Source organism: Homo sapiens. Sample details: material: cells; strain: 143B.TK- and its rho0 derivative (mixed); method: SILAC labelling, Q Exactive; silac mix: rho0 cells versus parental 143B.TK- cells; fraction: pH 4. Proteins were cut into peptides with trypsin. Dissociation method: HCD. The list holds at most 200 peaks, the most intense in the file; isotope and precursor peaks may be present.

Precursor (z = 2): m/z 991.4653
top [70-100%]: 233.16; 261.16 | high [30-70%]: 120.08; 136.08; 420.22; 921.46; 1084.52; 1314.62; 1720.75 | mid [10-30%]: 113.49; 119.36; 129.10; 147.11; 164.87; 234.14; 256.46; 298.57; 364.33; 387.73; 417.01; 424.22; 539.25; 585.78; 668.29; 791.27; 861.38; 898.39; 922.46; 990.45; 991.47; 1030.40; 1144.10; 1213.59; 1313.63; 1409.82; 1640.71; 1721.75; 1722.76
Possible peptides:
1) FLYDETQYGTETLWSK isolated at M+1 - 90%
Chemical formula: C92H129N19O30 | Monoisotopic mass: 1979.9153 Da | Bond coverage: 9 of 15 | Protein match: Sacsin (SACS, Q9NZJ4) | Protein's organism: Homo sapiens | Order not shown by the fragments: F1-L2, T6-Q7, G9-L13
Fragment assignments: 120.08 -> imm(F), 129.10 -> y1-H2O, 136.08 -> imm(Y), 147.11 -> y1, 233.16 -> a2, 234.14 -> y2, 261.16 -> b2, 420.22 -> y3, 424.22 -> b3, 539.25 -> b4, 668.29 -> b5, 921.46 -> y8, 922.46 -> y8 13C, 1084.52 -> y9, 1313.63 -> y11, 1314.62 -> y11 13C, 1720.75 -> y14, 1721.75 -> y14 13C, 1722.76 -> y14 13C2